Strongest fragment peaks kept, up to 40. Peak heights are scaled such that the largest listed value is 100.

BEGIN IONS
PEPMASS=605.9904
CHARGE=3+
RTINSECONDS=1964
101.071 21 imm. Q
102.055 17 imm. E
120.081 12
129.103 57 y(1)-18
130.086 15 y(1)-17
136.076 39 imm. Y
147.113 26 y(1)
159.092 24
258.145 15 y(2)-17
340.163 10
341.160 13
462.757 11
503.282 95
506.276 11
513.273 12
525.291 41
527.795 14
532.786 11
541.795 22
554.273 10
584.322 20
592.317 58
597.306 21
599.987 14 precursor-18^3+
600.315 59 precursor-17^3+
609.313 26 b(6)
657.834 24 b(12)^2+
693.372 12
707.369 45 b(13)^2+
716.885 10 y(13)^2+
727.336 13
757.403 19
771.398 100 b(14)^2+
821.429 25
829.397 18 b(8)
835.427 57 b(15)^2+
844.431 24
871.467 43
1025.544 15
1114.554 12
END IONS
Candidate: [+42.0106]-ANRGPAYGLSREVQQK, probability 0.90
Calculated monoisotopic mass: 1814.9387 Da | Intensity explained: 50% | Bond coverage: 7 of 15 | Protein: Transgelin-2 (TAGLN2, P37802) | Location: 2-17 | Stretches of unproven order: A1-R3, G4-A6, Y7-G8, L9-E12

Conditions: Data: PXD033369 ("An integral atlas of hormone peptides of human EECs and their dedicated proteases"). Derived from Homo sapiens. Lysates: urea lysis, methanol/chloroform peptide extraction; supernatants acidified. Reduction/alkylation, Oasis HLB SPE. Nano-LC C18 (Poroshell 50 cm), 95 min gradient, Orbitrap Exploris 480 DDA, stepped HCD. Take into account that no protease digestion was applied to these peptides. Acquisition was done on Orbitrap Exploris 480.